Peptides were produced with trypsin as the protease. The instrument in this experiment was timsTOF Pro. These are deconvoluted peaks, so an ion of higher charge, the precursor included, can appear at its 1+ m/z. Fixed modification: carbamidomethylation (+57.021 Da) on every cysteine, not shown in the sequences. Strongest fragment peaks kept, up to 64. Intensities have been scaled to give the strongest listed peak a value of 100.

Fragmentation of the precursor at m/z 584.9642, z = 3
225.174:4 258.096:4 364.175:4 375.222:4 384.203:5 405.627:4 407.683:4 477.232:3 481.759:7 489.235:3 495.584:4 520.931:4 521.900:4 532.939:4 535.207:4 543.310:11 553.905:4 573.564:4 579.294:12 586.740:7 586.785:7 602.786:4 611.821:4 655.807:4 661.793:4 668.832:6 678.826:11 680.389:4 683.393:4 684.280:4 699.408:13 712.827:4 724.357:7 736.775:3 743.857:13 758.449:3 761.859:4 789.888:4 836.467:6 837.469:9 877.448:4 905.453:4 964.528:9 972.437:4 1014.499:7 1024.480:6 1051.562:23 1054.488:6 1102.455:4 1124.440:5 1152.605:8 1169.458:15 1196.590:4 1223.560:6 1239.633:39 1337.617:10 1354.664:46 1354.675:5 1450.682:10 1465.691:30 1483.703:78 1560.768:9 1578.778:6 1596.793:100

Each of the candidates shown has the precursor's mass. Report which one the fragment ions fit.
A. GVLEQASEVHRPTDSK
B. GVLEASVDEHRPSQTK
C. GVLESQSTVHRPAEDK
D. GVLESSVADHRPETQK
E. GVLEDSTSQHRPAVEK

Answer E: GVLEDSTSQHRPAVEK. How many b and y ions match? 3 for A, 4 for B, 3 for C, 3 for D and 12 for E.

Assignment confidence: high
Explained peaks:
375.222: y3+
532.939: y14+++
543.310: y5+
579.294: prec-NH3+++
668.832: y12-H2O++
699.408: y6+
789.888: y14-H2O++
836.467: y7+
964.528: y8+
1051.562: y9+
1054.488: b10+
1152.605: y10+
1239.633: y11+
1337.617: y12-NH3+
1354.675: y12+
1465.691: y13-H2O+
1483.703: y13+
1578.778: y14-H2O+
1596.793: y14+